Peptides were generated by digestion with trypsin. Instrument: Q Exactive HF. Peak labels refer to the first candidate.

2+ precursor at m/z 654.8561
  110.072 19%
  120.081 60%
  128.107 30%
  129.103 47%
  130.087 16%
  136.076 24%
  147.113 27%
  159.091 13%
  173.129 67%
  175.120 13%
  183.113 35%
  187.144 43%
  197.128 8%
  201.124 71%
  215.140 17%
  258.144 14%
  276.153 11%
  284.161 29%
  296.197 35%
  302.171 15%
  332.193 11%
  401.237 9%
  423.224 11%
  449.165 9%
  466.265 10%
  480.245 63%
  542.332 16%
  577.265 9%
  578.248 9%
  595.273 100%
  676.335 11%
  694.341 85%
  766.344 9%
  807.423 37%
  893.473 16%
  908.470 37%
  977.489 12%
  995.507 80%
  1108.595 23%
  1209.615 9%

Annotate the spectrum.
y1+ 147.11 | y2+ 276.15 | y3+ 423.22 | y4+ 480.25 | y5+ 595.27 | y6+ 694.34 | y7+ 807.42 | y8+ 908.47 | y9+ 995.51 | y10+ 1108.60 | b2+ 201.12 | b4+ 401.24 | y1-H2O+ 129.10 | y1-NH3+ 130.09 | y2-H2O+ 258.14 | y5-H2O+ 577.27 | y5-NH3+ 578.25 | y6-H2O+ 676.34 | y9-H2O+ 977.49 | b2-H2O+ 183.11 | b3-H2O+ 296.20 | a2+ 173.13 | TI-CO internal 187.14 | TI-H2O internal 197.13 | TI internal 215.14 | TIS-H2O internal 284.16 | TIS internal 302.17 | DGFE internal 449.17 | immonium F 120.08

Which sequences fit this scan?
VTISTIVDGFEK, probability 0.99

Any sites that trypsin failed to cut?
Zero missed sites.